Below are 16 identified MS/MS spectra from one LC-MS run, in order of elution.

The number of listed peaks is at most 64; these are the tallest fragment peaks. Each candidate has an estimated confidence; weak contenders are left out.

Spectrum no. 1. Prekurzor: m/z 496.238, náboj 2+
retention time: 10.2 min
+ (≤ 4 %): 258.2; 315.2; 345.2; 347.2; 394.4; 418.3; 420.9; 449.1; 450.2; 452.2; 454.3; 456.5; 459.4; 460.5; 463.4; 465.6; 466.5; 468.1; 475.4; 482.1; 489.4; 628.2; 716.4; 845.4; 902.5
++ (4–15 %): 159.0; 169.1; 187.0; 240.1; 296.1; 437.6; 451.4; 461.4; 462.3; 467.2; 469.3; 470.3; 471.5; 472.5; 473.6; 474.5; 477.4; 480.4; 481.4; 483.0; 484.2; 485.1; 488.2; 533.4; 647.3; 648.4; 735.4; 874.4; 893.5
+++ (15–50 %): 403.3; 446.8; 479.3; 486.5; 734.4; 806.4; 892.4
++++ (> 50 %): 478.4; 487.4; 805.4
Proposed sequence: VSASNDAAEK, probability 0.99
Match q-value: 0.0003; Organism: Clostridioides difficile
Annotated peaks: 487.4 is p-H2O++, 805.4 is y8, 734.4 is y7, 806.4 is y8 isotope, 892.4 is y9, 403.3 is y8++, 446.8 is y9++, 187.0 is b2, 647.3 is y6, 893.5 is y9 isotope, 240.1 is b3-H2O, 735.4 is y7 isotope, 648.4 is y6 isotope, 874.4 is y9-H2O, 169.1 is b2-H2O, 347.2 is y3, 418.3 is y4, 459.4 is b5, 345.2 is b4, 845.4 is b9

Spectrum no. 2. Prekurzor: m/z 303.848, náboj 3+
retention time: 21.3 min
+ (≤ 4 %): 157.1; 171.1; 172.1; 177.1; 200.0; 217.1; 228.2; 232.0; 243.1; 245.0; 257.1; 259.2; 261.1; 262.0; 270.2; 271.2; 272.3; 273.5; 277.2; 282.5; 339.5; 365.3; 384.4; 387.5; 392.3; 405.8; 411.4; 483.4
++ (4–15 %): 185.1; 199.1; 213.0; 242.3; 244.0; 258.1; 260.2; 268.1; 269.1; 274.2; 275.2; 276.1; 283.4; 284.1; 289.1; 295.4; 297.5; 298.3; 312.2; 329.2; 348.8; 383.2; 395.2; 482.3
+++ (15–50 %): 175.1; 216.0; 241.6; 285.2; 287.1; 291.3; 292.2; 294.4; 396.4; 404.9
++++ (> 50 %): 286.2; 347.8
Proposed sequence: TNLVVAHR, probability 0.99
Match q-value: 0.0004
Annotated peaks: 347.8 is y6++, 404.9 is y7++, 216.0 is b2, 291.3 is y5++, 241.6 is y4++, 175.1 is y1, 383.2 is y3, 482.3 is y4, 329.2 is b3, 483.4 is y4 isotope, 384.4 is y3 isotope

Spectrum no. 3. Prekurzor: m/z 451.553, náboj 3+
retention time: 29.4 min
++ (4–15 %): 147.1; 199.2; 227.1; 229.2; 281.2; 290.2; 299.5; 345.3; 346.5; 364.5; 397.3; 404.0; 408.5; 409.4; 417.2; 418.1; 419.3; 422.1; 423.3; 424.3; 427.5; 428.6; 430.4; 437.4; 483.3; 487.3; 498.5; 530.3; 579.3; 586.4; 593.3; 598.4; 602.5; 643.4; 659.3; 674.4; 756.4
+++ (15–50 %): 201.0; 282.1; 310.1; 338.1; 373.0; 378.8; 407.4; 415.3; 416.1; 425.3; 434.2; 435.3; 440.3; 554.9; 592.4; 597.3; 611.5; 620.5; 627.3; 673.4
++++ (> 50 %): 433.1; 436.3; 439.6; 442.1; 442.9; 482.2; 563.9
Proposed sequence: LLRDEEDGSYR, probability 0.99
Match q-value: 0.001
Annotated peaks: 436.3 is b7++, 482.2 is y4, 563.9 is y9++, 378.8 is b6++, 597.3 is y5, 620.5 is y10++, 425.3 is y3, 338.1 is y2, 627.3 is b5, 756.4 is b6, 199.2 is a2, 483.3 is y4 isotope, 598.4 is y5 isotope, 227.1 is b2

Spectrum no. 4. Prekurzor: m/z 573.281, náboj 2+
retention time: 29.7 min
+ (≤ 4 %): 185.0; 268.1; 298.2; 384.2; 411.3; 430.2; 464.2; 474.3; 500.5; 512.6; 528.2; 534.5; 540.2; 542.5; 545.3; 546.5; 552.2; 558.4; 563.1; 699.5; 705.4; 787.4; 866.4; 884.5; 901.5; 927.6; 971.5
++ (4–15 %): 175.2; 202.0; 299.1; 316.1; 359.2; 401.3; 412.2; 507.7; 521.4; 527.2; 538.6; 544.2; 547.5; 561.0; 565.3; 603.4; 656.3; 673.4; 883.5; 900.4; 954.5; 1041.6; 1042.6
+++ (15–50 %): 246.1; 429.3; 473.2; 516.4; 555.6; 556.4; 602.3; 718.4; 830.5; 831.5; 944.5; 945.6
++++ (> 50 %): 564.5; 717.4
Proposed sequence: NSNLDENIAR, probability 0.99
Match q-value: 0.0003
Annotated peaks: 564.5 is p-H2O++, 717.4 is y6, 830.5 is y7, 944.5 is y8, 429.3 is b4, 602.3 is y5, 718.4 is y6 isotope, 473.2 is y4 or y8++, 516.4 is y9++, 831.5 is y7 isotope, 246.1 is y2, 945.6 is y8 isotope, 202.0 is b2, 544.2 is b5, 883.5 is b8-NH3, 565.3 is p-NH3++, 316.1 is b3, 359.2 is y3, 299.1 is b3-NH3, 527.2 is b5-NH3, 603.4 is y5 isotope, 900.4 is b8, 175.2 is y1, 412.2 is b4-NH3, 401.3 is a4, 656.3 is b6-NH3, 673.4 is b6, 185.0 is b2-NH3, 430.2 is b4 isotope, 971.5 is b9, 298.2 is b3-H2O, 884.5 is b8-NH3 isotope, 901.5 is b8 isotope, 411.3 is b4-H2O, 787.4 is b7, 545.3 is b5 isotope

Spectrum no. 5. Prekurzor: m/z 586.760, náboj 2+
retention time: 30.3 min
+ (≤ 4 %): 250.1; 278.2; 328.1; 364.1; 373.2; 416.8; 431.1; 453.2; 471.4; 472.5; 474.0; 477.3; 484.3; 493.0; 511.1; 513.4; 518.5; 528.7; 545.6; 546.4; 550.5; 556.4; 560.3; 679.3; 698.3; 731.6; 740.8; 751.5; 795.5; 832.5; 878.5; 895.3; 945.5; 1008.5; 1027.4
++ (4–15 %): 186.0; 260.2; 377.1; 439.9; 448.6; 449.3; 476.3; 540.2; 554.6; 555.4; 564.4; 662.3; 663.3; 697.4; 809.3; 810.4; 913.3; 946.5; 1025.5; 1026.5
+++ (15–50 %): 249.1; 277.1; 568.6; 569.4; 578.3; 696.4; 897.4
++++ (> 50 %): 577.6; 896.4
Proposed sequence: FESM(+15.99)ADSELK, probability 0.99
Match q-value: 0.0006; Organism: Clostridioides difficile
Annotated peaks: 896.4 is y8, 577.6 is p-H2O++, 897.4 is y8 isotope, 277.1 is b2, 249.1 is a2, 662.3 is y6, 448.6 is y8++, 476.3 is y4, 439.9 is y8-H2O++, 809.3 is y7, 1026.5 is b9, 260.2 is y2, 913.3 is b8, 663.3 is y6 isotope, 1025.5 is y9, 810.4 is y7 isotope, 895.3 is b8-H2O, 878.5 is y8-H2O, 364.1 is b3, 477.3 is y4 isotope, 1027.4 is b9 isotope, 679.3 is b6-H2O

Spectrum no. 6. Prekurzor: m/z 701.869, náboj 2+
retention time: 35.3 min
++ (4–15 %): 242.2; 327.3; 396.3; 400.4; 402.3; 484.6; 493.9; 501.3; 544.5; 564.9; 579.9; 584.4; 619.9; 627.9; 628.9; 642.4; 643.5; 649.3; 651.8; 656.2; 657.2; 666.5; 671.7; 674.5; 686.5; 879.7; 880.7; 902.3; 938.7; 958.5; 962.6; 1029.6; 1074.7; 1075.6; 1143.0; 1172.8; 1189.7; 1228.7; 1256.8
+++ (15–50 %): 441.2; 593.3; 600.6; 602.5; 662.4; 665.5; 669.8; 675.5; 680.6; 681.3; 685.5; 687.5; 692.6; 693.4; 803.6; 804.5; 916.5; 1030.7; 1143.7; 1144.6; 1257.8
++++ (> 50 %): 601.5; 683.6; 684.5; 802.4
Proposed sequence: GRDATVSDGGLNLK, probability 0.99
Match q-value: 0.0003
Annotated peaks: 802.4 is b8, 601.5 is y6, 803.6 is y8, 687.5 is b7, 692.6 is p-H2O++, 602.5 is y6 isotope, 916.5 is b10, 1143.7 is b12, 804.5 is y8 isotope, 628.9 is b13++, 501.3 is b5, 584.4 is y6-NH3, 1029.6 is b11, 1074.7 is y11, 1228.7 is a13, 400.4 is b4, 544.5 is y5, 1256.8 is b13, 1189.7 is y12, 242.2 is y2-H2O, 619.9 is b13-H2O++, 402.3 is y8++

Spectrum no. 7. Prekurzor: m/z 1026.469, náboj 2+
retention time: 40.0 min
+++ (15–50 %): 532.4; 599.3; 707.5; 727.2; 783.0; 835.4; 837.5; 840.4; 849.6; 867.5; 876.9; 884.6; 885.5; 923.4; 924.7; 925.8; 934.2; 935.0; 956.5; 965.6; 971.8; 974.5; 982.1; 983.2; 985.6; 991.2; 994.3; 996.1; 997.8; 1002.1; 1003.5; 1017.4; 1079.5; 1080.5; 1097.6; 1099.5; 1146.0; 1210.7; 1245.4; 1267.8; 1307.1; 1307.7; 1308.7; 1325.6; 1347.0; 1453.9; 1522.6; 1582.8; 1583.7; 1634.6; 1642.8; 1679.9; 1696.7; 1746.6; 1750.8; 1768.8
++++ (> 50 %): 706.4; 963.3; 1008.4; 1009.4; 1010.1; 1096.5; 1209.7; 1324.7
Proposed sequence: ANVANEEDINFESSNKDR, probability 0.99
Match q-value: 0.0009; Organism: Clostridioides difficile
Annotated peaks: 1096.5 is y9, 1209.7 is y10, 706.4 is y6, 1324.7 is y11, 1453.9 is y12, 934.2 is y16++, 1097.6 is y9 isotope, 835.4 is y7, 884.6 is y15++, 1696.7 is y14, 1210.7 is y10 isotope, 991.2 is y17++, 1307.7 is y11-NH3, 1079.5 is y9-NH3, 1017.4 is p-H2O++, 956.5 is b9, 532.4 is y4, 599.3 is b6, 1583.7 is y13 isotope, 1582.8 is y13, 1080.5 is y9-NH3 isotope, 1325.6 is y11 isotope, 707.5 is y6 isotope, 1634.6 is b15, 1750.8 is y15-NH3

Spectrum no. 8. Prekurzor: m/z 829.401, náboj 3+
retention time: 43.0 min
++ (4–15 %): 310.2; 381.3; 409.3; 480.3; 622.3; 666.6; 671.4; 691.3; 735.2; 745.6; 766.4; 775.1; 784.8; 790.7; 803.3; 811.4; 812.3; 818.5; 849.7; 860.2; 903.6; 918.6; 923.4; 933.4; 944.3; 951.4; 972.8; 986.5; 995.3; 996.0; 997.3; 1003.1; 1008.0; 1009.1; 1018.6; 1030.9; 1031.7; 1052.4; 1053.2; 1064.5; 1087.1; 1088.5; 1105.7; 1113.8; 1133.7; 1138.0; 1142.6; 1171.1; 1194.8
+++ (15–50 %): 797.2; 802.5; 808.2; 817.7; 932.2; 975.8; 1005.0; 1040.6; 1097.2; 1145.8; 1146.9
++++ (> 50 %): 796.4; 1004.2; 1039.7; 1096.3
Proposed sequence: VPVIAGSGSNDTM(+15.99)HSVNLSQEAEK, probability 0.99
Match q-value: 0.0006; Organism: Clostridioides difficile
Annotated peaks: 1004.2 is y19++, 1039.7 is y20++, 1096.3 is y21++, 796.4 is y23+++, 1145.8 is y22++, 975.8 is y18++, 932.2 is y17++, 903.6 is y16++, 784.8 is b16++, 381.3 is a4, 480.3 is b5, 691.3 is y6, 735.2 is b15++, 1087.1 is y21-H2O++, 745.6 is y13++, 409.3 is b4, 918.6 is y8, 860.2 is y15++

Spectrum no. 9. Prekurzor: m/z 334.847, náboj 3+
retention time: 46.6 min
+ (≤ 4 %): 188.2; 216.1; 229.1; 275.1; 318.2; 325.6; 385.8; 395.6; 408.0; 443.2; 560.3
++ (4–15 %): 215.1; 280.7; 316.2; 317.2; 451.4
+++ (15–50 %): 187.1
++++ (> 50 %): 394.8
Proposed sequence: TILDFEHK, probability 0.90
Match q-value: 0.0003
Annotated peaks: 394.8 is y6++, 187.1 is a2, 451.4 is y7++, 280.7 is y4++, 215.1 is b2, 443.2 is b4, 560.3 is y4

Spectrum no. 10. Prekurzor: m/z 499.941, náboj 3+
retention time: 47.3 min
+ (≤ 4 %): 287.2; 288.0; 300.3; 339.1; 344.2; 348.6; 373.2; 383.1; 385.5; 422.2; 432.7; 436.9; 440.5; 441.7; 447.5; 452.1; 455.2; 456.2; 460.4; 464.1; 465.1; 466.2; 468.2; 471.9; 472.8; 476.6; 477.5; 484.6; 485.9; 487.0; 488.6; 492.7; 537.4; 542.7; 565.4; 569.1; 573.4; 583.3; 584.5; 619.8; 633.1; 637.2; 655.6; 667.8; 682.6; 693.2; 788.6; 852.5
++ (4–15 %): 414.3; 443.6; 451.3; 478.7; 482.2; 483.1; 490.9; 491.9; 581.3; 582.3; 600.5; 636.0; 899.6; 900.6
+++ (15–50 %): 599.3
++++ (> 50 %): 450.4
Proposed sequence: LNSNAVPM(+15.99)QLPIGK, probability 0.90
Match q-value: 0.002; Organism: Clostridioides difficile
Annotated peaks: 450.4 is y8++, 599.3 is b6, 482.2 is b5-H2O, 582.3 is b6-NH3 or b11-H2O++, 899.6 is y8, 581.3 is b6-H2O, 414.3 is y4, 636.0 is y12++, 900.6 is y8 isotope, 600.5 is b6 isotope, 287.2 is a3, 655.6 is y6

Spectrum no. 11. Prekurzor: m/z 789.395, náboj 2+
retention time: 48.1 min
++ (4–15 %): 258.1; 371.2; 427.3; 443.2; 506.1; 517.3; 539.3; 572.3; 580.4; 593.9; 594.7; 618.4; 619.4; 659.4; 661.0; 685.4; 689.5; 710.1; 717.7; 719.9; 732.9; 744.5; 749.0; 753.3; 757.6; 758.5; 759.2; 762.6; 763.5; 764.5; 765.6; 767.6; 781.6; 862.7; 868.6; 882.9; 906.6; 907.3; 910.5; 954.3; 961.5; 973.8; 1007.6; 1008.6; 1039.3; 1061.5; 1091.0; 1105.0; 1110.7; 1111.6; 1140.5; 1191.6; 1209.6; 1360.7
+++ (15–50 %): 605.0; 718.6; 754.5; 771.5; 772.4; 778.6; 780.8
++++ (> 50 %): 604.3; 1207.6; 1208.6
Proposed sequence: SLGLPAEEYTGQNAK, probability 0.99
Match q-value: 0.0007
Annotated peaks: 1207.6 is y11, 604.3 is y11++, 258.1 is b3, 689.5 is y13++, 517.3 is y5, 371.2 is b4, 1061.5 is b10, 618.4 is y6, 910.5 is y8, 539.3 is b6, 661.0 is y12++, 1110.7 is y10, 443.2 is y4-NH3

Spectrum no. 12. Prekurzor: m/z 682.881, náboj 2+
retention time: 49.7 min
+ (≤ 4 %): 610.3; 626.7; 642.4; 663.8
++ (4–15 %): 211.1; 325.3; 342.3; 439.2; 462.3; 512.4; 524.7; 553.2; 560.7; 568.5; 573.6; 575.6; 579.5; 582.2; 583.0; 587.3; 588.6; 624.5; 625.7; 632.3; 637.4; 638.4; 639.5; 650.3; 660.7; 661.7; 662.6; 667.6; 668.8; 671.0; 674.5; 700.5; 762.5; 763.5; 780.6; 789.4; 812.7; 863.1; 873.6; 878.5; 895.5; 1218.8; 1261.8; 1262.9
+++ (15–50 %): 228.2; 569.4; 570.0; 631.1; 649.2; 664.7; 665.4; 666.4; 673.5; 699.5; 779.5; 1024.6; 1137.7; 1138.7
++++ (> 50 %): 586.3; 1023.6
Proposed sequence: NINPNILPENVK, probability 0.99
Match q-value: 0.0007; Organism: Clostridioides difficile
Annotated peaks: 1023.6 is y9, 586.3 is y5, 569.4 is y10++ or y5-NH3, 1024.6 is y9 isotope, 699.5 is y6, 1137.7 is y10, 673.5 is p-H2O++, 666.4 is b6, 779.5 is b7, 1138.7 is y10 isotope, 228.2 is b2, 700.5 is y6 isotope, 762.5 is b7-NH3, 342.3 is b3, 587.3 is y5 isotope, 512.4 is y9++, 812.7 is y7, 780.6 is b7 isotope, 211.1 is b2-NH3, 763.5 is b7-NH3 isotope, 325.3 is b3-NH3, 553.2 is b5, 1218.8 is b11, 439.2 is b4

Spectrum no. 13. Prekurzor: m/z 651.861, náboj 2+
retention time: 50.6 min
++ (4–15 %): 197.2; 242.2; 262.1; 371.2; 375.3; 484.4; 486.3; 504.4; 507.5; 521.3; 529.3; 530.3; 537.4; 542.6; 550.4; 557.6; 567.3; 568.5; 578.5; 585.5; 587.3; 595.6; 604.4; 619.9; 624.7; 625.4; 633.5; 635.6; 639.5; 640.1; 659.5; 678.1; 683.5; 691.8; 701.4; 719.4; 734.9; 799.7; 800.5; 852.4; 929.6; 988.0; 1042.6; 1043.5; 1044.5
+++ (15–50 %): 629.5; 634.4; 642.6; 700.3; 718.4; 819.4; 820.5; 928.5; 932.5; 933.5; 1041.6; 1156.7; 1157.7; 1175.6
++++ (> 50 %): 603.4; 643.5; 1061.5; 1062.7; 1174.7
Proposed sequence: KLELTDVELDK, probability 0.99
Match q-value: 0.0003
Annotated peaks: 1061.5 is y9, 1174.7 is y10, 603.4 is y5, 1062.7 is y9 isotope, 1175.6 is y10 isotope, 819.4 is y7, 700.3 is b6, 642.6 is p-H2O++, 932.5 is y8, 1156.7 is b10, 718.4 is y6, 933.5 is y8 isotope, 928.5 is b8, 820.5 is y7 isotope, 1041.6 is b9, 1157.7 is b10 isotope, 375.3 is y3, 262.1 is y2, 1043.5 is y9-H2O, 504.4 is y4, 1042.6 is b9 isotope, 585.5 is b5, 484.4 is b4, 604.4 is y5 isotope, 929.6 is b8 isotope, 242.2 is b2, 719.4 is y6 isotope, 521.3 is b9++, 683.5 is b6-NH3, 567.3 is b5-H2O, 371.2 is b3, 486.3 is y4-H2O

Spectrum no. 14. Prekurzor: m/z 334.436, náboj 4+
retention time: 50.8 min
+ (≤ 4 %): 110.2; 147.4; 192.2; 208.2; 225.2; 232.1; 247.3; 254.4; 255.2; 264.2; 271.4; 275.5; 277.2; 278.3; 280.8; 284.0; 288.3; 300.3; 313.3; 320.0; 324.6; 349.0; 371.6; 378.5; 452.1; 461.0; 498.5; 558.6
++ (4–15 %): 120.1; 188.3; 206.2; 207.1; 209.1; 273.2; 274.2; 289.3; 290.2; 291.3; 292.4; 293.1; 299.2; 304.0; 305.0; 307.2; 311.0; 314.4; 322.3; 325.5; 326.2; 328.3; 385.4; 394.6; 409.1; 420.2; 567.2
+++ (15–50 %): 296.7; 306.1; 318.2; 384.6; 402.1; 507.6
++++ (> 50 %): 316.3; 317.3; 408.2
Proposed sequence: LAHPVHLFESGK, probability 0.99
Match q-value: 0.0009
Annotated peaks: 408.2 is y11+++, 507.6 is y9++, 384.6 is y10+++ or b7++, 420.2 is y4, 291.3 is y3, 322.3 is b3, 120.1 is imm(F), 110.2 is imm(H)

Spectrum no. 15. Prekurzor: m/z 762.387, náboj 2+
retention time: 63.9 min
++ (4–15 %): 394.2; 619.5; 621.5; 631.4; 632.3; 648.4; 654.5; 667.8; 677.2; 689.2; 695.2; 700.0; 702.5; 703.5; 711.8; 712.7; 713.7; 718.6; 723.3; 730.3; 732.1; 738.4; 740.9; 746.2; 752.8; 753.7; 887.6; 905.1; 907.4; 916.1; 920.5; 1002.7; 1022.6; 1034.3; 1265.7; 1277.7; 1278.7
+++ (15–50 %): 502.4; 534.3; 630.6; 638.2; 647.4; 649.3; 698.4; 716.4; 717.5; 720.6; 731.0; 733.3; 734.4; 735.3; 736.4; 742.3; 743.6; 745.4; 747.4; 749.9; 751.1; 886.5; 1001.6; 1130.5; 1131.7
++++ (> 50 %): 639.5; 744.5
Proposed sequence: FVM(+15.99)EDGLDVEIIK, probability 0.99
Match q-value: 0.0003; Organism: Clostridioides difficile
Annotated peaks: 639.5 is y11++, 886.5 is y8, 716.4 is y6, 638.2 is b5, 1130.5 is y10, 1131.7 is y10 isotope, 1001.6 is y9, 502.4 is y4, 695.2 is b6, 887.6 is y8 isotope, 1022.6 is b9, 1002.7 is y9 isotope, 394.2 is b3, 677.2 is b6-H2O, 1277.7 is y11

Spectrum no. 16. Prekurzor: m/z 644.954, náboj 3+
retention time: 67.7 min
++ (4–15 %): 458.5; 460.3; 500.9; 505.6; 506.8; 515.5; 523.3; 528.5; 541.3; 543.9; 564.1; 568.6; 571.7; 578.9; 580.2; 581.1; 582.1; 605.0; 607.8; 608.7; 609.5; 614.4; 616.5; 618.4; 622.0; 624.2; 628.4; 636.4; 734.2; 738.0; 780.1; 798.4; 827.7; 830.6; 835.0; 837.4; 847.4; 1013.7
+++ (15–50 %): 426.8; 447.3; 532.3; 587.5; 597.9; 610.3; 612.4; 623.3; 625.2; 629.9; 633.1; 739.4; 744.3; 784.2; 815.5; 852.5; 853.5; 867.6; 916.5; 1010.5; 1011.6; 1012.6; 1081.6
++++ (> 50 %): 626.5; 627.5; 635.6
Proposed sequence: NNSDSSIESFIEYGENK, probability 0.90
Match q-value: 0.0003
Annotated peaks: 610.3 is y5, 852.5 is y7, 597.9 is b11++, 739.4 is y6, 447.3 is y4, 1081.6 is b10, 916.5 is b9-H2O, 853.5 is y7 isotope, 543.9 is y9++, 541.3 is b10++, 847.4 is b8

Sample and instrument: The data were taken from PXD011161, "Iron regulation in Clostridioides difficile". Origin (species): Clostridioides difficile 050-P50-2011. The study examines how Clostridioides difficile adapts to iron limitation and what role the ferric uptake regulator Fur plays, using transcriptomics, proteomics and metabolomics. Wild type and a fur mutant were grown in minimal medium with low (0.2 µM) or high (15 µM) iron and harvested in exponential phase. The sample: material: cells (cytoplasmic proteome); genotype: wild type; treatment: high iron; dose: 15 µM iron; time: exponential growth phase; medium: Clostridium difficile minimal medium (CDMM). Cleavage enzyme: trypsin. Instrument and fragmentation method: LTQ Orbitrap Elite, CID. Expect fragment mass errors of up to 0.5 m/z.